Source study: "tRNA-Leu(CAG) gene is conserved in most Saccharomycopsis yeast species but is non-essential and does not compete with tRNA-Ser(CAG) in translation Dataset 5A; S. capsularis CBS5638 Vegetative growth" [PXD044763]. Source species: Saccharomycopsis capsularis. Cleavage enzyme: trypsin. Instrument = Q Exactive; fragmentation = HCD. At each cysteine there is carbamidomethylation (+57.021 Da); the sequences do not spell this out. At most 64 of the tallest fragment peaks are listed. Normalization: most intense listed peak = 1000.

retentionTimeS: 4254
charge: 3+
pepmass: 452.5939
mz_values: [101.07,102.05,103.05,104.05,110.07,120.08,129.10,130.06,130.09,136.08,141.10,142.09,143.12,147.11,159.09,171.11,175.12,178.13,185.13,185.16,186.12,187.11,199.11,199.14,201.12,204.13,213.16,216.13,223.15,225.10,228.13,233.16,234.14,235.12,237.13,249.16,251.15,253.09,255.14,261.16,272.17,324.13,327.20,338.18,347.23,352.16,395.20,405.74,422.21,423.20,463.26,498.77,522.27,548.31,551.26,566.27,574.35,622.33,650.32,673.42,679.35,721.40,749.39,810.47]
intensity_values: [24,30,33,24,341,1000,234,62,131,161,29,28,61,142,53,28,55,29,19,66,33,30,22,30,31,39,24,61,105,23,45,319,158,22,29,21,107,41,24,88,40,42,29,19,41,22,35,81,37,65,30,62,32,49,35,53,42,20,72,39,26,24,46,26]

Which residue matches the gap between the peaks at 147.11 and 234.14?
Gap: 87.03 | Match: serine (S) | Residue mass: 87.03

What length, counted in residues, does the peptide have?
Length: 12 residues.

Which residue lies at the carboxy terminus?
Lysine (K)

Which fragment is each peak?
imm. F: 120.08
imm. H: 110.07
a2: 233.16
y1-H2O: 129.10
y2: 234.14
y1: 147.11
y1-NH3: 130.09
b2: 261.16
y7^2+: 405.74
internal LV-CO: 185.16
internal VADH: 423.20
y9^2+: 498.77
internal VA-CO: 143.12
y2-H2O: 216.13
y10^2+: 548.31
internal VQ: 228.13
y5: 574.35
internal ADH: 324.13
internal DH: 253.09
y3: 347.23
y6: 673.42
internal IS: 201.12
y8^2+: 463.26
internal VQV: 327.20
internal HV: 237.13
internal VA: 171.11
imm. Q: 101.07
internal LV: 213.16
internal DH-CO: 225.10
internal DHV: 352.16

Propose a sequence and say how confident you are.
* FLVADHVQVISK | 99%

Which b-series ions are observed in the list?
b2.